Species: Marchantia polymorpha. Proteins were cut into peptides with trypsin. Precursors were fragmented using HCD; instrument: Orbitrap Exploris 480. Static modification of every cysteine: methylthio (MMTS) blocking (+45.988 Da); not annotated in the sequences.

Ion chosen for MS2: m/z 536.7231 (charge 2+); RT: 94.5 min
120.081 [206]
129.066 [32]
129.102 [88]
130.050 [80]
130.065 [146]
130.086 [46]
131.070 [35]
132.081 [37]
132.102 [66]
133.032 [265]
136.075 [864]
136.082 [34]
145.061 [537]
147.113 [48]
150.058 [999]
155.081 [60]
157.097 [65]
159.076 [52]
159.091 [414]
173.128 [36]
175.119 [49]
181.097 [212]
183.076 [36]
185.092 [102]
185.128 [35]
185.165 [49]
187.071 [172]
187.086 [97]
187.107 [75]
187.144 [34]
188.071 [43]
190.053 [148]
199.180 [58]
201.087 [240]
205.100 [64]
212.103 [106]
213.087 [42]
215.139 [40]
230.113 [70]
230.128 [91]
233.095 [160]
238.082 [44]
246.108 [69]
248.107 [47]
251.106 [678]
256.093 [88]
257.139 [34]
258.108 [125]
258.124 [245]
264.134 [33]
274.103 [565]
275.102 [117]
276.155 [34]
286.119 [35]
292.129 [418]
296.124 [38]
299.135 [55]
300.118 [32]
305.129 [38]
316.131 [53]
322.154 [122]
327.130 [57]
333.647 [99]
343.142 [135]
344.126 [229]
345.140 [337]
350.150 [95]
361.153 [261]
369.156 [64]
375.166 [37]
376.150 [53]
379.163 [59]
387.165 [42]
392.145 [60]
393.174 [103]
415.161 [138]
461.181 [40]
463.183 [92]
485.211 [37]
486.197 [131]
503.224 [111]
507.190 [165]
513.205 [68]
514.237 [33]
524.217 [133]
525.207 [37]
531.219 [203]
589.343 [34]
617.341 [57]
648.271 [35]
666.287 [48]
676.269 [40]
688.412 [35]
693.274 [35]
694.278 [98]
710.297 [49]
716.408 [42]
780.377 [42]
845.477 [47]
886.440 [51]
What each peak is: 136.075 is imm(Y); 145.061 is b(2)+; 150.058 is y(1)+; 159.076 is int GE-CO; 159.091 is imm(W); 183.076 is int EA-H2O; 187.071 is int GE; 201.087 is int EA; 212.103 is int QT-H2O; 230.113 is int QT; 230.128 is int AW-CO; 233.095 is y(2)-H2O+; 246.108 is a(3)+; 251.106 is y(2)+; 256.093 is b(3)-H2O+; 258.108 is int GEA; 258.124 is int AW; 264.134 is int YQ-CO; 274.103 is b(3)+; 292.129 is int YQ; 322.154 is int WY-CO; 327.130 is b(4)-H2O+; 345.140 is b(4)+; 350.150 is int WY; 361.153 is y(3)-H2O+; 369.156 is int EAW-H2O; 375.166 is int YQT-H2O; 379.163 is y(3)+; 387.165 is int EAW; 393.174 is int YQT; 503.224 is a(5)+; 513.205 is b(5)-H2O+; 524.217 is y(4)-H2O+; 531.219 is b(5)+; 666.287 is a(6)+; 676.269 is b(6)-H2O+; 694.278 is b(6)+; 710.297 is y(5)-H2O+
Ranked matches:
1. SGEAWYQTM (prob. 0.99)
Share of listed intensity explained: 64%; Backbone bonds with an ion: 7 of 8; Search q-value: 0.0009; Species: Marchantia polymorpha; Precursor neutral mass: 1071.432 Da; Residues the ladder does not order: S1-G2